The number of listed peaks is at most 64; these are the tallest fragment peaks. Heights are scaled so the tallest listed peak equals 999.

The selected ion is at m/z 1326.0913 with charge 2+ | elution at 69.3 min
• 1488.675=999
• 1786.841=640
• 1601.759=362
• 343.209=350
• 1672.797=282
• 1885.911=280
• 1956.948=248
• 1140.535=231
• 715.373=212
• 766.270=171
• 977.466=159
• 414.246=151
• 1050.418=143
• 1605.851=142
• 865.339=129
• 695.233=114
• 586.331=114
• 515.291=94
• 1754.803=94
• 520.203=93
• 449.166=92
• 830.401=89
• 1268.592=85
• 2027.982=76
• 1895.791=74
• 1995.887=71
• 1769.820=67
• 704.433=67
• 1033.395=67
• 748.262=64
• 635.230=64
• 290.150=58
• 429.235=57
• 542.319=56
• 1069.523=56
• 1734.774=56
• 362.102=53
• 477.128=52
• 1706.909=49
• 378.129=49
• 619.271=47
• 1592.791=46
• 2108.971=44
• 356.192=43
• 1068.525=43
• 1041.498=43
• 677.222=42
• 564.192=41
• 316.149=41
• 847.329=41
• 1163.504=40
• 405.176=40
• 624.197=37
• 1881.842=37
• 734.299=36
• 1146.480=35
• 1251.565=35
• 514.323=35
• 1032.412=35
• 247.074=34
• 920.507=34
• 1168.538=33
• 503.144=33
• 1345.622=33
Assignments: 343.209 = y3 +PAR | 414.246 = y4 +A | 515.291 = y5 +T | 586.331 = y6 +A | 715.373 = y7 +E | 830.401 = y8 +D | 977.466 = y9 +F | 1140.535 = y10 +Y | 1268.592 = y11 +Q | 1488.675 = y13 +YG | 1601.759 = y14 +I | 1672.797 = y15 +A | 1786.841 = y16 +N | 1885.911 = y17 +V | 1956.948 = y18 +A | 2027.982 = y19 +A | 247.074 = b2 +DM | 362.102 = b3 +N[Deamidated] | 477.128 = b4 +D | 624.197 = b5 +F | 695.233 = b6 +A | 766.270 = b7 +A | 865.339 = b8 +V | 1050.418 = b10 +NA | 1163.504 = b11 +I | 1251.565 = y11-NH3 | 1769.820 = y16-NH3 | 677.222 = b6-H2O | 748.262 = b7-H2O | 847.329 = b8-H2O | 1032.412 = b10-H2O | 1033.395 = b10-NH3 | 1146.480 = b11-NH3 | 290.150 = int FAA | 356.192 = int AAVN | 378.129 = int N[Deamidated]DF | 405.176 = int DFAA | 449.166 = int N[Deamidated]DFA
Peptide call: DMN[Deamidated]DFAAVNAIYGQYFDEATAPAR (0.98)
PTMs: deamidation on N3
Elemental formula: C117H167N29O40S
Monoisotopic mass: 2650.1646 Da
Bonds covered: 19 of 23
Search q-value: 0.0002
Protein: RutC family protein slr0709 (slr0709, P52761)
Residues: 83-106
Protein's organism: Synechocystis sp.
Order not shown by the fragments: D1-M2, Y12-G13, P22-R24

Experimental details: Source organism: Synechocystis sp. PCC 6803 substr. GT-I. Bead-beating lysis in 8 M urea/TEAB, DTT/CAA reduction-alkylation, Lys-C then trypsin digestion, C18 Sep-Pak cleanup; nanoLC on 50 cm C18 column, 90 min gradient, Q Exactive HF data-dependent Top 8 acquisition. Conditions of this sample: strain: PCC 6803 substrain GT-I; material: cells; medium: BG-11; setting: turbidostat photobioreactor, artificial day-night light regime, 7% CO2. Protease for the digest: trypsin. Spectra were acquired by HCD fragmentation; the instrument was Q Exactive HF.